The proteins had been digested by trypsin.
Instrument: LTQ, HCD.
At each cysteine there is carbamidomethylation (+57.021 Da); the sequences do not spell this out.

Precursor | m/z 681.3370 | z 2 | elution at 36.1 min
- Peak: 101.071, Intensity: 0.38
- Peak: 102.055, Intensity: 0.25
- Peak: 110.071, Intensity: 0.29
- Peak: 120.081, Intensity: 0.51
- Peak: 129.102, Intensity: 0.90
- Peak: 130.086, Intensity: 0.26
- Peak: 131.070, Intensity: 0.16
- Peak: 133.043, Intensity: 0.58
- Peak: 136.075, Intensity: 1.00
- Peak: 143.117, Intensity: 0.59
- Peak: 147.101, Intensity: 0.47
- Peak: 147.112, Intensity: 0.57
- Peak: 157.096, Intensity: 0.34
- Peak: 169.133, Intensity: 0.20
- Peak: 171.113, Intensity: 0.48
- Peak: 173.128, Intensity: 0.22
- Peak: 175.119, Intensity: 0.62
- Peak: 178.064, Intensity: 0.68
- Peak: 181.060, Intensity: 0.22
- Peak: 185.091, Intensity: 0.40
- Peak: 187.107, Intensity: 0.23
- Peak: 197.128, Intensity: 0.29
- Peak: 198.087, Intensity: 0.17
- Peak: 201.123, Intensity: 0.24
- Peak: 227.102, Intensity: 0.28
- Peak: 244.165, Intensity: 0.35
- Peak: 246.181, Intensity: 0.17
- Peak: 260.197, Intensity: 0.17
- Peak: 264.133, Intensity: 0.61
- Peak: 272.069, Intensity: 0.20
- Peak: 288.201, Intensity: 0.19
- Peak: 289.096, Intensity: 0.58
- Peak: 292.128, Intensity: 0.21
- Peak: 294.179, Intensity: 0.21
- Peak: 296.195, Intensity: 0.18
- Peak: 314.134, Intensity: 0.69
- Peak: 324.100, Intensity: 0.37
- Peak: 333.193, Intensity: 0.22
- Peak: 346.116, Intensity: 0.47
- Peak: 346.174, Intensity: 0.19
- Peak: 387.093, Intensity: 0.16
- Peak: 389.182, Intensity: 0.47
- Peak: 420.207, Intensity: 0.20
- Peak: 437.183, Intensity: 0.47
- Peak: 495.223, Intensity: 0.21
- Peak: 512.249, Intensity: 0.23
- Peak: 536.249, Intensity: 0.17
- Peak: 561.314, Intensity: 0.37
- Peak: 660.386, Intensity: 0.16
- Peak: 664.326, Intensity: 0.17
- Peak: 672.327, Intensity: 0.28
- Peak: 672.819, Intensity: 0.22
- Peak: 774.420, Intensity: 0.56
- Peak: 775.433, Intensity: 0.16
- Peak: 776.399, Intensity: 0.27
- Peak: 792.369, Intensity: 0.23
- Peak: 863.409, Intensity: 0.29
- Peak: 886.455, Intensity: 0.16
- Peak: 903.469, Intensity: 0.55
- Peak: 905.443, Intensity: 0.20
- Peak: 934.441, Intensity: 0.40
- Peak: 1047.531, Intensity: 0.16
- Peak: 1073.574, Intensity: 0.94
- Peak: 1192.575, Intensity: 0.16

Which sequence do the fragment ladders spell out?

Given a precursor m/z of 681.3370 and a charge of 2+, the neutral mass equals 1360.659 Da.

y fragments, read from the C-terminus, starting with one water and one proton (19.018):
y1 175.119: +156.101 = R
y2 288.201: +113.082 = L/I
y4 561.314: +273.113 = a gap that could be C(+57.02) + L/I, or S + W
y5 660.386: +99.072 = V
y6 774.420: +114.034 = N
y7 903.469: +129.049 = E
y9 1073.574: +170.105 = a gap that could be A + V, or G + L/I
Final y -> MH+: 288.09 = a gap that could be C(+57.02) + Q

Here is the b series, read from the N-terminus and starting from a proton (1.007):
b2 289.096: +288.089 = a gap that could be C(+57.02) + Q
b3 346.116: +57.020 = G

The complement of y 903.469 lies 113.09 from b 346.116: L/I

Combined: [gap 288.089]GLENV[gap 273.113]LR. These steps give only the mass of each gap. Any L could be I.

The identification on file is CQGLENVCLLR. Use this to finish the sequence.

288.089 Da is C(+57.02)Q, whose residues add up to 288.089.
273.113 Da is C(+57.02)L, whose residues add up to 273.115.
Total: 1360.659 Da calculated, 1360.659 Da from the precursor.

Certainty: 0.99
Assigned peaks: 101.071 (immonium Q), 102.055 (immonium E), 133.043 (a1), 175.119 (y1), 272.069 (b2-NH3), 288.201 (y2), 289.096 (b2), 346.116 (b3), 561.314 (y4), 660.386 (y5), 672.327 (precursor-H2O(2+)), 672.819 (precursor-NH3(2+)), 774.420 (y6), 886.455 (y7-NH3), 903.469 (y7), 1073.574 (y9)